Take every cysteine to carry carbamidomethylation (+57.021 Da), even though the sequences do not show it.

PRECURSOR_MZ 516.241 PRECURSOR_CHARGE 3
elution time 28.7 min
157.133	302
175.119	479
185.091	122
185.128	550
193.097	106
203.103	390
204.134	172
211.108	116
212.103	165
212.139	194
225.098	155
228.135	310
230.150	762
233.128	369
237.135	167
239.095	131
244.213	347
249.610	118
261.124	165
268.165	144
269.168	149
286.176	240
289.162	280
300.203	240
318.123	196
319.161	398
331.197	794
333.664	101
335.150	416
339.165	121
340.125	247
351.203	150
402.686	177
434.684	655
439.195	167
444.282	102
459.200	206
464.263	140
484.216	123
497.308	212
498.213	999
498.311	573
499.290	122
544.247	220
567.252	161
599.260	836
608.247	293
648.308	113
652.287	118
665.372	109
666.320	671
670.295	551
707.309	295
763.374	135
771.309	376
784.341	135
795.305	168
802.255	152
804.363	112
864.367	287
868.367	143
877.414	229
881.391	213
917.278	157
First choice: VQVHSDPNATYCR
Confidence: 0.99
Elemental formula: C64H99N21O22S; Theoretical neutral mass: 1545.6994 Da; Explained intensity: 37%; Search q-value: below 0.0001; Species: Entamoeba histolytica
Annotation:
157.133	302 [?]
175.119	479 [y1]
185.091	122 [?]
185.128	550 [?]
193.097	106 [?]
203.103	390 [?]
204.134	172 [?]
211.108	116 [b2-NH3]
212.103	165 [?]
212.139	194 [?]
225.098	155 [?]
228.135	310 [b2]
230.150	762 [?]
233.128	369 [?]
237.135	167 [?]
239.095	131 [?]
244.213	347 [?]
249.610	118 [y3++]
261.124	165 [?]
268.165	144 [?]
269.168	149 [?]
286.176	240 [?]
289.162	280 [?]
300.203	240 [?]
318.123	196 [y2-NH3]
319.161	398 [?]
331.197	794 [?]
333.664	101 [b6++]
335.150	416 [y2]
339.165	121 [?]
340.125	247 [internal-HSD]
351.203	150 [?]
402.686	177 [?]
434.684	655 [?]
439.195	167 [internal-VHSD]
444.282	102 [?]
459.200	206 [?]
464.263	140 [b4]
484.216	123 [?]
497.308	212 [?]
498.213	999 [y3]
498.311	573 [?]
499.290	122 [?]
544.247	220 [?]
567.252	161 [?]
599.260	836 [y4]
608.247	293 [?]
648.308	113 [b6-H2O]
652.287	118 [y5-H2O]
665.372	109 [?]
666.320	671 [b6]
670.295	551 [y5]
707.309	295 [?]
763.374	135 [b7]
771.309	376 [?]
784.341	135 [y6]
795.305	168 [?]
802.255	152 [?]
804.363	112 [?]
864.367	287 [y7-NH3]
868.367	143 [?]
877.414	229 [b8]
881.391	213 [y7]
917.278	157 [?]

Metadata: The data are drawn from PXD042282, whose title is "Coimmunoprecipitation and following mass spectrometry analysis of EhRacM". The sample is from Entamoeba histolytica HM-1:IMSS. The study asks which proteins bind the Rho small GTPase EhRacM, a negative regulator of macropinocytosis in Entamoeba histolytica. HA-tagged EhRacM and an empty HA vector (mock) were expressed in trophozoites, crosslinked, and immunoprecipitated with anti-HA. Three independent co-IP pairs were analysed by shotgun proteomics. Experimental condition: strain: HM-1:IMSS; material: trophozoites; genotype: HA-EhRacM overexpression; treatment: DSP crosslinking; medium: BIS medium; extract: anti-HA co-immunoprecipitation eluate. The digestion used trypsin. The mass spectrometer was Orbitrap Fusion Lumos.